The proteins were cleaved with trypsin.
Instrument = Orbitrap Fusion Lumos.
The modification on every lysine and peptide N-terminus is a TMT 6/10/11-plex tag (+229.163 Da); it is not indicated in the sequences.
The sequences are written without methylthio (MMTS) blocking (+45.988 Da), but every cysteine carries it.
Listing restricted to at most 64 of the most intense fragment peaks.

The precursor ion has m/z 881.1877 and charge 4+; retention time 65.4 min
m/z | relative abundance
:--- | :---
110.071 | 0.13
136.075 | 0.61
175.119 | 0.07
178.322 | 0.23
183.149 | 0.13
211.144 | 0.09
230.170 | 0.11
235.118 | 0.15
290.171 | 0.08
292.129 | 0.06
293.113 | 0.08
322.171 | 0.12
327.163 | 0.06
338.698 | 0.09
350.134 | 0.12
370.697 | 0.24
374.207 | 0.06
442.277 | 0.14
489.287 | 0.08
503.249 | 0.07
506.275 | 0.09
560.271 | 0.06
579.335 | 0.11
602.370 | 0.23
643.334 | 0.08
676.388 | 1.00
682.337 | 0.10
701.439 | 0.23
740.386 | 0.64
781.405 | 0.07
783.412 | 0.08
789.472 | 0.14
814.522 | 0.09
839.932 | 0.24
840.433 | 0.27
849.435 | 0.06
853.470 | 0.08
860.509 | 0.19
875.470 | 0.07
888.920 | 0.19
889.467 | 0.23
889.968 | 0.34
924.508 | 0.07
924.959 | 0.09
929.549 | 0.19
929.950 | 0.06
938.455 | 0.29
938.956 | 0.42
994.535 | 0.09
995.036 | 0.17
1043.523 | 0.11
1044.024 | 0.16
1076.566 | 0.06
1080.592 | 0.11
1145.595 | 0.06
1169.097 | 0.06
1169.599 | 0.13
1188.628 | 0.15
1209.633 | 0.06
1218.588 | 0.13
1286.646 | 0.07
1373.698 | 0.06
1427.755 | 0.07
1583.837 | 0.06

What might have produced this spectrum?
TTGIVLDSGDGVT[+79.9663]HNVPIYEGYALPHAIM[+15.9949]R - 0.85; or TTGIVLDS[+79.9663]GDGVTHNVPIYEGYALPHAIM[+15.9949]R - 0.10
The fragments leave the site open.

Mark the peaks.
175.119: y1
506.275: y4
643.334: y5
322.171: y5++
740.386: y6
370.697: y6++
853.470: y7
924.508: y8
489.287: b3
602.370: b4
701.439: b5
814.522: b6
929.549: b7
1188.628: b10
888.920: b15++
938.455: b16++
1043.523: b18++
442.277: y4-CH4SO
579.335: y5-CH4SO
290.171: y5-CH4SO++
676.388: y6-CH4SO
338.698: y6-CH4SO++
789.472: y7-CH4SO
860.509: y8-CH4SO
1080.592: y10-CH4SO
1209.633: y11-CH4SO
1427.755: b13-H3PO4
839.932: b15-H3PO4++
889.467: b16-H3PO4++
929.950: b16-NH3++
994.535: b18-H3PO4++
1169.097: b21-H3PO4++
183.149: int PI-CO
211.144: int PI
235.118: int PH
292.129: int GYA
293.113: int YE
350.134: int YEG
374.207: int PIY
503.249: int PIYE
560.271: int PIYEG
110.071: imm H
136.075: imm Y
230.170: whole tag
840.433: b15-H3PO4++ isotope
889.968: b16-H3PO4++ isotope
938.956: b16++ isotope
995.036: b18-H3PO4++ isotope
1044.024: b18++ isotope
1169.599: b21-H3PO4++ isotope

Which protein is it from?
Actin, alpha skeletal muscle (Acta1, P68134), residues 150 to 179; it is shared, with other genes numbering 4.

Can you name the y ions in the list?
y1, y4, y5, y6, y7 and y8.